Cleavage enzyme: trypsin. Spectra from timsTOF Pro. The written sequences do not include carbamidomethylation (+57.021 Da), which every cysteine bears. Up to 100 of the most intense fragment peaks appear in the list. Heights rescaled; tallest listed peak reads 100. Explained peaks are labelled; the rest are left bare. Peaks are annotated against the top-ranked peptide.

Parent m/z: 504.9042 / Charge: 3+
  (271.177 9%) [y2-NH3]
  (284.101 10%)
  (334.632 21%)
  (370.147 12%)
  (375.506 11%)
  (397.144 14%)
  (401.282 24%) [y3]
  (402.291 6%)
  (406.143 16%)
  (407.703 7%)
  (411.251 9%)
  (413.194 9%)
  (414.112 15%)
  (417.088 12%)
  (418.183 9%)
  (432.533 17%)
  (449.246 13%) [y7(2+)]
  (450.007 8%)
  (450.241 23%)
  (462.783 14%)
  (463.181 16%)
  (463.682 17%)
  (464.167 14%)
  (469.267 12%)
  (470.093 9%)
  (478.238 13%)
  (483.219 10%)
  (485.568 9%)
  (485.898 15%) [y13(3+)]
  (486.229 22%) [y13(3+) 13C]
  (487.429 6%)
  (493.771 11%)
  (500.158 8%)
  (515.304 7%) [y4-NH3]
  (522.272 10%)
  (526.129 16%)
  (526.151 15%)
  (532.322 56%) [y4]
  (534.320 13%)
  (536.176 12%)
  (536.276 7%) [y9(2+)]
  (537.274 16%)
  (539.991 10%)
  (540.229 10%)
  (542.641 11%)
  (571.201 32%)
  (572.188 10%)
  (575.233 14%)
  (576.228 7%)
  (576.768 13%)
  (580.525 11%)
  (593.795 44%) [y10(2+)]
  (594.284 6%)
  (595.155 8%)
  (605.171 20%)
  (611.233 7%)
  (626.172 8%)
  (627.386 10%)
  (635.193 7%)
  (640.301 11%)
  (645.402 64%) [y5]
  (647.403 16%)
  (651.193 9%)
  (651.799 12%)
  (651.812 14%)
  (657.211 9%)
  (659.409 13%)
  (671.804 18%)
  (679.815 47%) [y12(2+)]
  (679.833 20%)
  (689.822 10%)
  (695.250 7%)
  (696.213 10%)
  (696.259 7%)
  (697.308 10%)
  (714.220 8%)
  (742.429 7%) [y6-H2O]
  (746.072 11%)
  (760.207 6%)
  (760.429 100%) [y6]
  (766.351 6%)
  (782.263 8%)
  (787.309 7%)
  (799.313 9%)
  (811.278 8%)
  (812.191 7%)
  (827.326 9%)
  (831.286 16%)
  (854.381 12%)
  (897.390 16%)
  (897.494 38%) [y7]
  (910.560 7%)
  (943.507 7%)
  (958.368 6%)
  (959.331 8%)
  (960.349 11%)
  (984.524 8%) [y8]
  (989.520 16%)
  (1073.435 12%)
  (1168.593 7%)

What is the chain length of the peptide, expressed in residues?
Peptide length = 14 residues.

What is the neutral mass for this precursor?
1511.691 Da, i.e. (m/z − 1.00728) × 3.

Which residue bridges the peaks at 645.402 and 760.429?
That is a gap of 115.027, so it matches aspartate (D) (residue mass 115.027).

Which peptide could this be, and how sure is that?
GPGDDSSHDLMLLR (confidence 99%)